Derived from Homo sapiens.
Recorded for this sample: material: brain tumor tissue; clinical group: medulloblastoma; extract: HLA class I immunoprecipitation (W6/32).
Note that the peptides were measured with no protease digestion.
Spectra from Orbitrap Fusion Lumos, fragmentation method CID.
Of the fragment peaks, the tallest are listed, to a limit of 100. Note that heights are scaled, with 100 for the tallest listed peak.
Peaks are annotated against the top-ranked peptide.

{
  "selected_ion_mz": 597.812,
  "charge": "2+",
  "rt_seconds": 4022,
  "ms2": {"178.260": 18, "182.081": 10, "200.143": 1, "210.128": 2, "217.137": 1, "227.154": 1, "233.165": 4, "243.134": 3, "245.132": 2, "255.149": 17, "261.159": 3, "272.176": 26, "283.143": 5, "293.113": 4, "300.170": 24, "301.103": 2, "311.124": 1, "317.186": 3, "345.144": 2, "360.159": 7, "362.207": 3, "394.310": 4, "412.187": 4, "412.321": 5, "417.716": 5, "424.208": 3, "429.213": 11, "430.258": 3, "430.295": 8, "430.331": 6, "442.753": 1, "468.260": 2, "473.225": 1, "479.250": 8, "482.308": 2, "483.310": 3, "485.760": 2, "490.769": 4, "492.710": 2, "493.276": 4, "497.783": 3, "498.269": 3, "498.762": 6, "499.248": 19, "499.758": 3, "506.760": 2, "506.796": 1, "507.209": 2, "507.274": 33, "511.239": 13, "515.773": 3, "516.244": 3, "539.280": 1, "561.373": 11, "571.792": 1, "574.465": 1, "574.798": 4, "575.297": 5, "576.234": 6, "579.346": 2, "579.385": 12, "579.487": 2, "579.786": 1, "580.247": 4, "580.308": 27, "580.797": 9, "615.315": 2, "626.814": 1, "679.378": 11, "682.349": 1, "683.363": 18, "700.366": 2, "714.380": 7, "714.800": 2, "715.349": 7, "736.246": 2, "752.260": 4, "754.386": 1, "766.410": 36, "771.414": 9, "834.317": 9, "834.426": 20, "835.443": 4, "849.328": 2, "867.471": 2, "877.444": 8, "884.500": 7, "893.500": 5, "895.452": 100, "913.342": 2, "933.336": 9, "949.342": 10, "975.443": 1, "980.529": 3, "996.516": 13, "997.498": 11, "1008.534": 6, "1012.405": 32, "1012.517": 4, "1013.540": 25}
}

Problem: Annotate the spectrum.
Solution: y7 at 895.452, y6 at 766.410, b8++ at 507.274, y4 at 580.308, a2 at 272.176, b8 at 1013.540, b2 at 300.170, b8-NH3 at 996.516, y5 at 679.378, b3 at 429.213, y1 at 182.081, b6 at 771.414, y7-H2O at 877.444, b7 at 884.500, b8-NH3++ at 498.762, y8 at 1008.534, y2-H2O at 293.113, int LE at 243.134, y3 at 424.208, b8-H2O++ at 498.269, b4 at 516.244, b7-NH3 at 867.471, b5 at 615.315, b6-NH3 at 754.386, b7++ at 442.753, y2 at 311.124

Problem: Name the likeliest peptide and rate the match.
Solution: {"WLESVRLEY": 0.99}